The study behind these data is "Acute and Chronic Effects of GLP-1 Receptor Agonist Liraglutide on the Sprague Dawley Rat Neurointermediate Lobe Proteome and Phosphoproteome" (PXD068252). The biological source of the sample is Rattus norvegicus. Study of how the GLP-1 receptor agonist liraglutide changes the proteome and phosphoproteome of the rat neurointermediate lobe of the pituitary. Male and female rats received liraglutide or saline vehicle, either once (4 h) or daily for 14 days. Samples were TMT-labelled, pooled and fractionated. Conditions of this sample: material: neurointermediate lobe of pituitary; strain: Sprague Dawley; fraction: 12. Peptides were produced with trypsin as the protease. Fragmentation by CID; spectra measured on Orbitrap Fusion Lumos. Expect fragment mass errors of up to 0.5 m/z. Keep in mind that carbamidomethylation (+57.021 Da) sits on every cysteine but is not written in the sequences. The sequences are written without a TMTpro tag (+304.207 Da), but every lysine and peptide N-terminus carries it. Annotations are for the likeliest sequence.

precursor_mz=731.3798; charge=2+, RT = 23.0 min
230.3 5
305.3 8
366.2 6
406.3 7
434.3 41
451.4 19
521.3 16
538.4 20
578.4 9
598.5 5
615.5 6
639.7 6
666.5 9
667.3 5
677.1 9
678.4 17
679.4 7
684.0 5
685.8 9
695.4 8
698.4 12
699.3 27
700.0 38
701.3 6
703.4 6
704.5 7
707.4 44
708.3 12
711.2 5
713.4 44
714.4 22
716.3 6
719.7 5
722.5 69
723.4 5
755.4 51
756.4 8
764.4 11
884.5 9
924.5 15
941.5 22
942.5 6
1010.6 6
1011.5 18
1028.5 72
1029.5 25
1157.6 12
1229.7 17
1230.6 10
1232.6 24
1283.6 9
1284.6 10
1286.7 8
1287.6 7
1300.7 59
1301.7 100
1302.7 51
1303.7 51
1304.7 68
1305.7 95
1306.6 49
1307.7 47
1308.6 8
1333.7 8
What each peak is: 451.4 is y1, 538.4 is y2, 698.4 is y3, 755.4 is y4, 884.5 is y5, 941.5 is y6, 1028.5 is y7, 434.3 is b1, 521.3 is b2, 578.4 is b3, 707.4 is b4, 764.4 is b5, 924.5 is b6, 1011.5 is b7, 1010.6 is y7-H2O, 406.3 is a1, 722.5 is precursor-H2O 2+, 708.3 is b4 M+1, 756.4 is y4 M+1, 942.5 is y6 M+1, 1029.5 is y7 M+1
Interpretation: ESGEGCSK - 99%
Mods: only the fixed ones; Elemental formula: C47[13C]14H102N12[15N]4O22S; Theoretical neutral mass: 1460.7426 Da; Mass error: +1.6 ppm; Cleavages seen: 7 of 7; Protein's organism: Rattus norvegicus; Measured neutral mass: 1460.745 Da; Stretches of unproven order: none